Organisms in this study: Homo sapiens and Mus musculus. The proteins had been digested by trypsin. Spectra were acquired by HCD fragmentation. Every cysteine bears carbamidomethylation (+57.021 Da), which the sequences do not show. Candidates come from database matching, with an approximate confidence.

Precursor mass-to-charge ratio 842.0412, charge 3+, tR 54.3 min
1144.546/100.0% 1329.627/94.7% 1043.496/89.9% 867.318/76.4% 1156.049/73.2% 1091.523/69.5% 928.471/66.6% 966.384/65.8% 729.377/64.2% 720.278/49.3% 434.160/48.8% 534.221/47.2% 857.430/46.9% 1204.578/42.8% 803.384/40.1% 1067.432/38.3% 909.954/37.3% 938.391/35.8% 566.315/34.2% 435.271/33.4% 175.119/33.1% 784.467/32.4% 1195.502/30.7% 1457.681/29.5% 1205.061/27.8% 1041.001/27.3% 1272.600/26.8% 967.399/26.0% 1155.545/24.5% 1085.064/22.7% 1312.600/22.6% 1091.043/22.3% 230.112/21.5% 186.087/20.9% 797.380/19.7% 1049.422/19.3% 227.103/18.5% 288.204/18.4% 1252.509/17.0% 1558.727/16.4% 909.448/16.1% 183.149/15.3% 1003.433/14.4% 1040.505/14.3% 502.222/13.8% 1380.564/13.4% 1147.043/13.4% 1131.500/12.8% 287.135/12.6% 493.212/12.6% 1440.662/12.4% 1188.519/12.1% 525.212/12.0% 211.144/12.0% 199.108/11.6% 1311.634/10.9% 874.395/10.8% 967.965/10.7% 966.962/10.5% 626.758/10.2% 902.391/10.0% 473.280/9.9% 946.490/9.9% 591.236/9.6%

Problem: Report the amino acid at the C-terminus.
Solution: It is arginine (R).

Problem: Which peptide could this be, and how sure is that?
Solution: MRDMGEM(ox)VTQGQTDAQYMFLR, 98%

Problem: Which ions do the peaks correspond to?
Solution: 1144.546 y9; 1329.627 y11; 1043.496 y8; 867.318 b7; 928.471 y7; 966.384 b8; 729.377 y5; 720.278 b6; 434.160 b7(2+); 534.221 b4; 857.430 y6; 1067.432 b9; 938.391 a8; 566.315 y4; 435.271 y3; 175.119 y1; 1195.502 b10; 1457.681 y12; 1272.600 y10; 1312.600 y11-NH3; 230.112 int(TQ); 186.087 int(QG); 1049.422 b9-H2O; 288.204 y2; 1252.509 b11; 1558.727 y13; 1003.433 b9-CH4SO; 1380.564 b12; 287.135 int(TQG); 1440.662 y12-NH3; 1188.519 y20-NH3(2+); 525.212 b9-H2O(2+); 1311.634 y11-H2O; 626.758 b11(2+); 902.391 b8-CH4SO; 591.236 b5

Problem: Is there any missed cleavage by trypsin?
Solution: Count: 1. Location: after R2.